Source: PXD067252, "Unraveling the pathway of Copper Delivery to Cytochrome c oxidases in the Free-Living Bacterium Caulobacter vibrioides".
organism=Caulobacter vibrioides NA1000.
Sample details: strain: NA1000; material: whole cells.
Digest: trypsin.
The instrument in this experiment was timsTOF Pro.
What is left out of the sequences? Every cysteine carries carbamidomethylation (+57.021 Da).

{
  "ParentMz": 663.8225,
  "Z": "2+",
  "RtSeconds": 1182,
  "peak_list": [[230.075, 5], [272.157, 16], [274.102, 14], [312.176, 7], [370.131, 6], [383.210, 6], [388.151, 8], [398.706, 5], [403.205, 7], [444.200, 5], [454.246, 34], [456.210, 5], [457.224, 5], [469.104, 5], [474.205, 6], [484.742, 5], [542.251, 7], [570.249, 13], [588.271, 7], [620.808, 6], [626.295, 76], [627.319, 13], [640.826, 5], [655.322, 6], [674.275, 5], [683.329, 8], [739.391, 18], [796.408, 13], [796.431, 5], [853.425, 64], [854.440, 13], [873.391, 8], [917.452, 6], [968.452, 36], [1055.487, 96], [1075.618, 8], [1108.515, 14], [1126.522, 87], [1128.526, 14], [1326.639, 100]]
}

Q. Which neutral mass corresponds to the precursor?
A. Taking the proton mass 1.00728 off the m/z and then multiplying by 2 gives 1325.630 Da.

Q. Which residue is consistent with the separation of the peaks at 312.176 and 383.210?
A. A residue mass of 71.037, that of alanine (A), matches the observed gap of 71.034.

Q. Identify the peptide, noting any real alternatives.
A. SIASDGGIGDAAHR - 99%

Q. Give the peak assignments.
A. 230.075 is int(DGG), 272.157 is b3, 274.102 is int(ASD), 312.176 is y2, 383.210 is y3, 398.706 is y8 2+, 454.246 is y4, 456.210 is b5-H2O, 570.249 is b7-H2O, 588.271 is b7, 626.295 is y6, 655.322 is parent-NH3 2+, 683.329 is b8-H2O, 739.391 is y7, 796.408 is y8, 853.425 is y9, 873.391 is b10, 968.452 is y10, 1055.487 is y11, 1108.515 is y12-H2O, 1126.522 is y12, 1326.639 is parent

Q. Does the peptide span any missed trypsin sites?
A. No missed cleavages.

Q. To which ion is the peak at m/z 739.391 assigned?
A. You are looking at y7 at m/z 739.391, which corresponds to the last 7 residues (IGDAAHR), charge 1+.